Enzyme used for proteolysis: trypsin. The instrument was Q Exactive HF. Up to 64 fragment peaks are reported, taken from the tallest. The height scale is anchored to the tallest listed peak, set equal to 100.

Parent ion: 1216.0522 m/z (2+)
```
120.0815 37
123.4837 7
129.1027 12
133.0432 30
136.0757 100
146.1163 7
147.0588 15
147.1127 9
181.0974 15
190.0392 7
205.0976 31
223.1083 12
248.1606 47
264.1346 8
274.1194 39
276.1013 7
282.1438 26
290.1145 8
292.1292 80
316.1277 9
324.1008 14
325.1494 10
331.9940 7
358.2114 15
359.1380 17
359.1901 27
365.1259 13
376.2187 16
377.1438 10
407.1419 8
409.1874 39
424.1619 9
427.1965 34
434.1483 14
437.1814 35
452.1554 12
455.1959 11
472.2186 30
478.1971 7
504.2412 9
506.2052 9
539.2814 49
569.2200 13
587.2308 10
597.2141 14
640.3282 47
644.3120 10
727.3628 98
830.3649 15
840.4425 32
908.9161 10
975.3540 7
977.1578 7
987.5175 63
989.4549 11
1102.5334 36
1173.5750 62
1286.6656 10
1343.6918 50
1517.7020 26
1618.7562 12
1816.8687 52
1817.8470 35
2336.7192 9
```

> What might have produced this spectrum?
FGSYC(cam)PTTC(pam)GIADFLSTYQTK, probability 85%

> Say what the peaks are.
120.0815 Imm-F; 129.1027 y1-H2O; 133.0432 Imm-C(cam); 136.0757 Imm-Y; 147.1127 y1; 205.0976 b2; 248.1606 y2; 264.1346 a3; 274.1194 b3-H2O; 276.1013 internal-TC(pam); 292.1292 b3; 324.1008 internal-YC(cam); 358.2114 y3-H2O; 359.1380 internal-C(cam)PT; 359.1901 y3-NH3; 376.2187 y3; 427.1965 a4; 437.1814 b4-H2O; 455.1959 b4; 539.2814 y4; 597.2141 b5-H2O; 640.3282 y5; 727.3628 y6; 840.4425 y7; 987.5175 y8; 1102.5334 y9; 1173.5750 y10; 1286.6656 y11; 1343.6918 y12; 1517.7020 y13; 1618.7562 y14; 1816.8687 y16

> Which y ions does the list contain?
y1, y2, y3, y4, y5, y6, y7, y8, y9, y10, y11, y12, y13, y14 and y16.

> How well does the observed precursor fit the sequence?
Calculated m/z: 1216.0509; error: +1.1 ppm.